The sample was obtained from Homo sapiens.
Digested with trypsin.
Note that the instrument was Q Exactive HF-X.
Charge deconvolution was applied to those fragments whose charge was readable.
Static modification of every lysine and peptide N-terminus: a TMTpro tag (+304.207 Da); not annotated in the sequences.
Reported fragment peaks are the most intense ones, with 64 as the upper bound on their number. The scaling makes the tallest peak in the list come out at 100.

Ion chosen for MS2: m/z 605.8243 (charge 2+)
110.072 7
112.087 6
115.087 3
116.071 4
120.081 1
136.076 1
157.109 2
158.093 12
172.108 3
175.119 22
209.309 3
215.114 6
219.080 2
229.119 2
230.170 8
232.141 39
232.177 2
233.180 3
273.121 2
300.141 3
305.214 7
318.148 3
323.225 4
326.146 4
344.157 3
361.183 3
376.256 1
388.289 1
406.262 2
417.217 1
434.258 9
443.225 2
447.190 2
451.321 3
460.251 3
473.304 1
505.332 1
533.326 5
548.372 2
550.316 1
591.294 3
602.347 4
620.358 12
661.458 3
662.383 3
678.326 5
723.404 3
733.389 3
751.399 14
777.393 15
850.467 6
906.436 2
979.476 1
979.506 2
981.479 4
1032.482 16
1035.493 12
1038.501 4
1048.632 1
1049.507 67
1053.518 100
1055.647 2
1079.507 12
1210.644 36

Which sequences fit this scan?
EVSMVEGR (confidence 0.99)

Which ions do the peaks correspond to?
112.087  imm. R-NH3
157.109  y1-H2O
158.093  y1-NH3
175.119  y1
215.114  y2-NH3
232.141  y2
305.214  cleaved tag
318.148  internal VSM
344.157  y3-NH3
361.183  y3
406.262  a1
417.217  internal VSMV
434.258  b1
443.225  y4-NH3
447.190  internal SMVE
460.251  y4
505.332  a2
533.326  b2
591.294  y5
602.347  b3-H2O
620.358  b3
678.326  y6
723.404  a4
733.389  b4-H2O
751.399  b4
777.393  y7
850.467  b5
979.506  b6
1210.644  precursor

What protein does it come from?
EMILIN-2 (EMILIN2, Q9BXX0), residues 698 to 705.

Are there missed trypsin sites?
None.